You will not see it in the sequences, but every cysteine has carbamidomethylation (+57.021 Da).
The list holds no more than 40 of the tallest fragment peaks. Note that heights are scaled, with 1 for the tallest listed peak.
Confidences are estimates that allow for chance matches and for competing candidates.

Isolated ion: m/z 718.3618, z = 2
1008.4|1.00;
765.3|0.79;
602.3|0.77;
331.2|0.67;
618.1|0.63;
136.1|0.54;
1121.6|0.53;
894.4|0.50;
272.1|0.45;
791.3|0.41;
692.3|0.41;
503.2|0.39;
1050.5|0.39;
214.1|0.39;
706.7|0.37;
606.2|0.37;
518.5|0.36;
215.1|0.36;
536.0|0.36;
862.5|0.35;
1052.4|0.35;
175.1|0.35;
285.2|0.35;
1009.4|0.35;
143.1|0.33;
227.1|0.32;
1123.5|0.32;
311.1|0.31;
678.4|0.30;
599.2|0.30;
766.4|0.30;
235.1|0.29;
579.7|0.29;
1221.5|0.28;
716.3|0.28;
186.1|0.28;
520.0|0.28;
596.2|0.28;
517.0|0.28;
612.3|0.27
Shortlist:
1) LTNVNEYVGDVGR - secure, 99%
Molecular formula: C61H98N18O22 | Precursor error: -0.9 ppm | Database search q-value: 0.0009 | Source protein: Adenylosuccinate lyase (Tery_4169, Q10X49) | Measured neutral mass: 1434.709 Da | Cleavage: one end was not made by the enzyme
Assigned peaks:
136.1: imm Y
175.1: y1+
214.1: y2-H2O+
311.1: b3-H2O+
331.2: y3+
503.2: y5+
602.3: y6+
765.3: y7+
766.4: y7+ isotope
894.4: y8+
1008.4: y9+
1009.4: y9+ isotope
1221.5: y11+

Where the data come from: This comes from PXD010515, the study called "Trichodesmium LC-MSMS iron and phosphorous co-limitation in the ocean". Taxon: Trichodesmium erythraeum IMS101. Conditions of this sample: strain: IMS101. The enzyme used for digestion was trypsin. What were the spectra measured on? Orbitrap Fusion. Expect fragment mass errors of up to 0.5 m/z.